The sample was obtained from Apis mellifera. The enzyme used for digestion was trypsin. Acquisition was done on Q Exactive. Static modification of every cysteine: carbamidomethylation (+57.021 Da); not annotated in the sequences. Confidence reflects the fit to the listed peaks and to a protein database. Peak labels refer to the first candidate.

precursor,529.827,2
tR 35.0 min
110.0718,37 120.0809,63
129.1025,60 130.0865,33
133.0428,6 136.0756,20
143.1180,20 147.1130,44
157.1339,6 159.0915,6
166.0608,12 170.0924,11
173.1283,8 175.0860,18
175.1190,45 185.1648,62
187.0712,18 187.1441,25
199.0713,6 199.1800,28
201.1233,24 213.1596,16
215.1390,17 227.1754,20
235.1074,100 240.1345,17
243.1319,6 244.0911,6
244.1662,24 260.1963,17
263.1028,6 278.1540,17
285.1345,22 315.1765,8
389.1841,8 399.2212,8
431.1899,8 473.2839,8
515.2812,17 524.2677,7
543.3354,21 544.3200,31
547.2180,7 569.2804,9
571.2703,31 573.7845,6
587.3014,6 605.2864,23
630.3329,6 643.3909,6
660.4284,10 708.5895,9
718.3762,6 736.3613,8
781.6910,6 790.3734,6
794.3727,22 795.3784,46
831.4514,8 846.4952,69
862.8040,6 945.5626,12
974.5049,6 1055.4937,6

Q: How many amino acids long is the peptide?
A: A total of 10 residues.

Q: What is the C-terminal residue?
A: Lysine (K).

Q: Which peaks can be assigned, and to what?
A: 129.10 [y1-H2O+], 130.09 [y1-NH3+], 147.11 [y1+], 185.16 [a2+], 213.16 [b2+], 260.20 [y2+], 399.22 [b4+], 473.28 [y9++], 660.43 [y6+], 846.50 [y8+], 945.56 [y9+]

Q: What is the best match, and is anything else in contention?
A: IVGEVSTLIK - 0.98